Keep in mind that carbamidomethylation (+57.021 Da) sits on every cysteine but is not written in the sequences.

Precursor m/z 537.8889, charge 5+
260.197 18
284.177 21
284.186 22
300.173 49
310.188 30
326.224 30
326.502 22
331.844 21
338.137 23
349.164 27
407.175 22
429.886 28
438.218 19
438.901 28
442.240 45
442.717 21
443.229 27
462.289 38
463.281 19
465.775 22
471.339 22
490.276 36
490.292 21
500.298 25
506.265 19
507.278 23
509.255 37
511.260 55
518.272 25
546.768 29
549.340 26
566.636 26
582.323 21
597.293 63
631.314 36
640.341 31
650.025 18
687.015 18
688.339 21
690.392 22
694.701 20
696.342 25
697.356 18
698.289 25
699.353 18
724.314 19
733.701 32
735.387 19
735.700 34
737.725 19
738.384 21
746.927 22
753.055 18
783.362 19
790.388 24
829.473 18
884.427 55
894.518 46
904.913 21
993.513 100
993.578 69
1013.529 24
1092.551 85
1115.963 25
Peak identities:
  260.197 y2
  894.518 y8
  993.578 y9
  690.392 y12++
  746.927 y13++
  490.276 b4
  884.427 b8
  442.717 b8++
  511.260 b9++
  1092.551 b10
  546.768 b10++
  597.293 b11++
  697.356 b13++
  790.388 b14++
  310.188 b3-NH3
  688.339 b13-H2O++
Shortlist: {"RVAYHEAGHATISWLVEHASPLLK": "good, 90%"}
Mods: none
Formula: C123H189N35O33
Monoisotopic mass: 2684.4187 Da
Protein: ATP-dependent zinc metalloprotease FtsH (hflB, A0A3M7TCU1)
Position in protein: 447-470
Precursor neutral mass: 2684.408 Da
Residues whose order the peaks leave open: R1-Y4, H5-G8, E17-L22, L23-K24

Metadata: Taxon: Chryseobacterium nematophagum. The sample: material: culture supernatant (secreted proteins); time: overnight culture; extract: TCA precipitation. Peptides were produced with trypsin as the protease. Instrument used: timsTOF HT.